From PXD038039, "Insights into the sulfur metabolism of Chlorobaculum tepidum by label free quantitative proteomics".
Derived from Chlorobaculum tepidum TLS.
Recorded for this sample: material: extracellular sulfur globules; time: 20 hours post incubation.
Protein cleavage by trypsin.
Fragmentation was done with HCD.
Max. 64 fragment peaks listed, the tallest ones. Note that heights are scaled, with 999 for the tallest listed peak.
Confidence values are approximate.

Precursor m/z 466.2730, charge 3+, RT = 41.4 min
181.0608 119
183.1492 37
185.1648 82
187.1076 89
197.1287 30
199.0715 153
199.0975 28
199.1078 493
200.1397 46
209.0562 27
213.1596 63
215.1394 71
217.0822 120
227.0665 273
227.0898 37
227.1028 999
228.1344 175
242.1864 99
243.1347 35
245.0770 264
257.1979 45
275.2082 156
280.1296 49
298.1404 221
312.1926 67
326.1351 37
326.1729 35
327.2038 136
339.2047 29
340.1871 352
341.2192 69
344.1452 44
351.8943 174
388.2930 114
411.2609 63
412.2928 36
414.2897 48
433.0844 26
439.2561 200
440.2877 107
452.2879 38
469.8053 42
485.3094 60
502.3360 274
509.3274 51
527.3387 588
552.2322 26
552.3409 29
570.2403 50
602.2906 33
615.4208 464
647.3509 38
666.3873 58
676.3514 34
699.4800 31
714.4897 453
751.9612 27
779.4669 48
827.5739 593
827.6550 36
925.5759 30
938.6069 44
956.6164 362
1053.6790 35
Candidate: EDVPEIVLNLKK
P(correct): 99%
Mods: none
Chemical formula: C63H109N15O20
Monoisotopic mass: 1395.7973 Da
Matched intensity: 84%
Protein match: DNA-directed RNA polymerase subunit alpha (rpoA, Q8KAJ8)
Observed mass: 1395.797 Da
Residues whose order the peaks leave open: E1-D2
Marked peaks:
185.1648: IV-CO internal
197.1287: VP internal
199.1078: PE-CO internal
200.1397: LN-CO internal
213.1596: IV internal
215.1394: EI-CO internal
217.0822: a2
227.0665: b2-H2O
227.1028: PE internal
228.1344: LN internal
242.1864: LK internal
243.1347: EI internal
245.0770: b2
257.1979: y2-H2O
275.2082: y2
326.1351: b3-H2O
326.1729: VPE internal
327.2038: VLN internal
340.1871: PEI internal
341.2192: LNL internal
344.1452: b3
351.8943: y9+++
388.2930: y3
414.2897: y7++
439.2561: VPEI internal
440.2877: IVLN internal
469.8053: y8-H2O++
485.3094: y4-NH3
502.3360: y4
527.3387: y9++
552.2322: b5-H2O
552.3409: PEIVL internal
570.2403: b5
615.4208: y5
666.3873: PEIVLN internal
714.4897: y6
827.5739: y7
938.6069: y8-H2O
956.6164: y8
1053.6790: y9